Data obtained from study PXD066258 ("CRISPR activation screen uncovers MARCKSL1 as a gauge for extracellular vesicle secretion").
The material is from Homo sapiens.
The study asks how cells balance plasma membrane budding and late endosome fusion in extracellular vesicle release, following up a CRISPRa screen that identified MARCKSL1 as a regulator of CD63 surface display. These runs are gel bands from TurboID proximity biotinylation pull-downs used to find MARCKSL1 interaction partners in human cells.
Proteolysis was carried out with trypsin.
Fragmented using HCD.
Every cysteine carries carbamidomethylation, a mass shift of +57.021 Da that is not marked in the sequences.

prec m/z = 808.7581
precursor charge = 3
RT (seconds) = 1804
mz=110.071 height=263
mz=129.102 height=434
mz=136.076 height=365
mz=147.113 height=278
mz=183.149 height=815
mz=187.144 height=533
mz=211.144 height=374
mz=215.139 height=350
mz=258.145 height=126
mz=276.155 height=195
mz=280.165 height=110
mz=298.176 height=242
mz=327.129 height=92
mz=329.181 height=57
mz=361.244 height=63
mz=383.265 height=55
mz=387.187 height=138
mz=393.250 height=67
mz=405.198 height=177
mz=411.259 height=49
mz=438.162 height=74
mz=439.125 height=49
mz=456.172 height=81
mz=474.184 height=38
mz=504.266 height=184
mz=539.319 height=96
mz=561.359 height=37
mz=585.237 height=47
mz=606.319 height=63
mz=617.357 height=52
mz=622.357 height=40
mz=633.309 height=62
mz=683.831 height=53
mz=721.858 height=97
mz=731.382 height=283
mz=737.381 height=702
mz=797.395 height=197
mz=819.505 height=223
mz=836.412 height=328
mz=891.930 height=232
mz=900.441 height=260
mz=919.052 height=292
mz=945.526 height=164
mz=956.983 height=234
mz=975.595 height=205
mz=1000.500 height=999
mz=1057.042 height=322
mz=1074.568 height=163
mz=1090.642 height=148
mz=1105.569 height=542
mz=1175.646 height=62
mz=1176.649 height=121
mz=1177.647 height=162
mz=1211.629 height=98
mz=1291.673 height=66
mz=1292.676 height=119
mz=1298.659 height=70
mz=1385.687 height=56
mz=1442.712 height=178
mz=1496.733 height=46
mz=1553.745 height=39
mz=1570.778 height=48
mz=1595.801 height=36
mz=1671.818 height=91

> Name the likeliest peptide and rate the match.
ITPLSLQTQGSSHETLNIVEEK
Conf.: 99%

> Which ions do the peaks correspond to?
147.11  y1
276.16  y2
405.20  y3
504.27  y4
617.36  y5
945.53  y8
1074.57  y9
1211.63  y10
606.32  y10++
1298.66  y11
1385.69  y12
1442.71  y13
721.86  y13++
1570.78  y14
1671.82  y15
836.41  y15++
900.44  y16++
956.98  y17++
1000.50  y18++
1057.04  y19++
1105.57  y20++
737.38  y20+++
215.14  b2
129.10  y1-H2O
258.15  y2-H2O
387.19  y3-H2O
1553.75  y14-NH3
891.93  y16-NH3++
187.14  a2
183.15  int. PL-CO
211.14  int. PL
280.17  int. PLS-H2O
298.18  int. PLS
329.18  int. SLQ
411.26  int. PLSL
539.32  int. PLSLQ
110.07  Imm-H